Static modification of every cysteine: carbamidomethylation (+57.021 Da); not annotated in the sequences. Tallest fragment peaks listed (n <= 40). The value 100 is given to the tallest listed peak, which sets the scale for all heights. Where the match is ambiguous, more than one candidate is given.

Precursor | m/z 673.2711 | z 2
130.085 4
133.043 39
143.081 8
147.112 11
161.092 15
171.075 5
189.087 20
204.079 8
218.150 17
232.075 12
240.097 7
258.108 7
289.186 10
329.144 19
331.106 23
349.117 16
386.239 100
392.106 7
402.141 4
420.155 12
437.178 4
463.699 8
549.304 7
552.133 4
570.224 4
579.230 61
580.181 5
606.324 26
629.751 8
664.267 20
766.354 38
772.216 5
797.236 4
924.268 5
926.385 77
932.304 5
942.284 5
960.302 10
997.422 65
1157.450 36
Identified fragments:
130.085	y1-NH3
133.043	C(cam) immonium
143.081	AA internal
147.112	y1
161.092	a2
171.075	b2-H2O
189.087	b2
204.079	CA-CO internal
218.150	y2
232.075	CA internal
289.186	y3
331.106	b3-H2O
349.117	b3
386.239	y4
392.106	CAC internal
402.141	b4-H2O
420.155	b4
463.699	y8^2
549.304	y5
552.133	CACC internal
579.230	y10^2
580.181	b5
606.324	y6
629.751	y11^2
664.267	precursor-H2O^2
766.354	y7
797.236	b7
926.385	y8
932.304	a8
942.284	b8-H2O
960.302	b8
997.422	y9
1157.450	y10
Putative peptide: STCACCGYPAAK
ID confidence: secure, 99%
Modifications: only the fixed ones | Formula: C53H84N16O19S3 | Calculated monoisotopic mass: 1344.5261 Da | Precursor error: +1.2 ppm | Backbone bonds with an ion: 11 of 11 | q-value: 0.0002

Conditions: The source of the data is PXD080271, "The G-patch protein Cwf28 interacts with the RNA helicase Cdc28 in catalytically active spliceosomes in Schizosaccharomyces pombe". Source species: Schizosaccharomyces pombe. Sample conditions: strain: h- cwf28-TAP::KanMX4; genotype: Cwf28 C-terminally TAP-tagged; material: tandem affinity purification eluate from cells; treatment: bait: Cwf28-TAP; medium: YE + 5S, 32 °C; extract: tandem affinity purification, tryptic digest. Peptides were produced with trypsin as the protease. Acquisition details: instrument LTQ Orbitrap Elite, fragmentation HCD.